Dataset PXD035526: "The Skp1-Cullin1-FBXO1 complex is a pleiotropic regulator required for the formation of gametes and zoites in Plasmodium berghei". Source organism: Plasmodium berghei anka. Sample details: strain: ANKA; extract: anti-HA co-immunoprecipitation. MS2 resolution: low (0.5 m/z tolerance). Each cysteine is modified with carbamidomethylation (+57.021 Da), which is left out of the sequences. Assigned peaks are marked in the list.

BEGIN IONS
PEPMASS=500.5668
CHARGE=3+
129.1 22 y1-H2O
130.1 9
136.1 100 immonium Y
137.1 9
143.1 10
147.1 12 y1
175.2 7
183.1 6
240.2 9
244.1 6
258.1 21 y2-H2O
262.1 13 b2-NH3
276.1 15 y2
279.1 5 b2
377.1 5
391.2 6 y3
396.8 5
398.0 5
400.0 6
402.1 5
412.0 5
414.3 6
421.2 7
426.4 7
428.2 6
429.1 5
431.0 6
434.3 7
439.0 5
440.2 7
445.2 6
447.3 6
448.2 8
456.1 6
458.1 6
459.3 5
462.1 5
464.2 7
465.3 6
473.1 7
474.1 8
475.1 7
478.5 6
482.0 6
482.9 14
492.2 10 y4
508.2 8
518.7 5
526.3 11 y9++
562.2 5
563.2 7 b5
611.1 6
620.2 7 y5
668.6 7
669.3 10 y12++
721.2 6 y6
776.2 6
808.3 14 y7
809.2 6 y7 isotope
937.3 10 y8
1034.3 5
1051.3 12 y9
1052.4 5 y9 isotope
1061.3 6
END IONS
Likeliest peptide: YN(+0.98)GINESTKTDEK
How sure: 99%
Close rivals: n/a
Modifications: deamidation on N2
Calculated monoisotopic mass: 1498.6787 Da
Intensity explained: 50%
Bond coverage: 11 of 12
Measured neutral mass: 1498.679 Da
Order taken from the database: G3-I4